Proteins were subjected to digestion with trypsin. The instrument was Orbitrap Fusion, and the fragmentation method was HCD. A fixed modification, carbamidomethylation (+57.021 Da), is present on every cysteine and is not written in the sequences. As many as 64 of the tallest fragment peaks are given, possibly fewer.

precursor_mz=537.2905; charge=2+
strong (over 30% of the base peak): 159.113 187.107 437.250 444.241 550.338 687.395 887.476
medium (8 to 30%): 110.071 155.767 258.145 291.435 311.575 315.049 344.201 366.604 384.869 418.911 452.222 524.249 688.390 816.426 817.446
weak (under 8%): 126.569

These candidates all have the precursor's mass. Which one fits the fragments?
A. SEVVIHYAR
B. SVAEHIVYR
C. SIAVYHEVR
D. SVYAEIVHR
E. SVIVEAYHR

Answer: B, SVAEHIVYR. In terms of matched b and y ions, the counts are 0 for A, 9 for B, 0 for C, 3 for D and 3 for E.

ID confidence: 99%
Peak annotations:
ion	m/z
imm(H)	110.071
a2	159.113
b2	187.107
b3	258.145
y5++	344.201
y3	437.250
y7++	444.241
b5	524.249
y4	550.338
y5	687.395
y7	887.476